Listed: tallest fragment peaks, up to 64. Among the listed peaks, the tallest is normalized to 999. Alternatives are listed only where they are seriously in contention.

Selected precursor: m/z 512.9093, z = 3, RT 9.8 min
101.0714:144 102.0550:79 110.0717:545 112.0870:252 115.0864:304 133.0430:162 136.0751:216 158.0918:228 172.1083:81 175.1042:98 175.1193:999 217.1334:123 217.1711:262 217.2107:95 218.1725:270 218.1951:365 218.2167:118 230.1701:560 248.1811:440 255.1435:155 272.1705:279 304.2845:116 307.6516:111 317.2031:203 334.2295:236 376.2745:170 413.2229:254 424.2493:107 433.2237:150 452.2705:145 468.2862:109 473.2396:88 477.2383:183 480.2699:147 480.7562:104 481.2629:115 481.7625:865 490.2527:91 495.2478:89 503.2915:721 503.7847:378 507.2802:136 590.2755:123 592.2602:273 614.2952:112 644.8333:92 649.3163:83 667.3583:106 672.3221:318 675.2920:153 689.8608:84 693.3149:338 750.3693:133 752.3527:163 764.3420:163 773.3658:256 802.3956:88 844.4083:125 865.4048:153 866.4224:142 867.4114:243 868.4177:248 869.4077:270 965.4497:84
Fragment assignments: 175.1193 -> y1 | 230.1701 -> intact tag | 110.0717 -> immonium H | 693.3149 -> b4 | 672.3221 -> y5 | 592.2602 -> b3 | 773.3658 -> y6 | 413.2229 -> y3 | 112.0870 -> immonium R-NH3 | 158.0918 -> y1-NH3 | 317.2031 -> b1 | 477.2383 -> b2 | 764.3420 -> b5 | 133.0430 -> immonium C(cam) | 865.4048 -> b6 | 675.2920 -> b4-H2O | 844.4083 -> y7 | 473.2396 -> y8++
Proposed peptides:
#1 (+229.16)-SC(+57.02)N(+0.98)TATC(+57.02)VTHR | almost certain
Modified residues: a TMT 6/10/11-plex tag on the N-terminus, carbamidomethylation on C2, deamidation on N3 and carbamidomethylation on C7 | Elemental formula: C57[13C]4H102N19[15N]O22S2 | Explained intensity: 37% | Bond coverage: 8 of 10 | Observed mass: 1535.706 Da | Residues the ladder does not order: C7-V8, T9-H10

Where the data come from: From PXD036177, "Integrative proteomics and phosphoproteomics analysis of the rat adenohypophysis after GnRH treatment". In terms of species, the sample is from Rattus norvegicus. enzyme=trypsin. Setup: Q Exactive HF, HCD.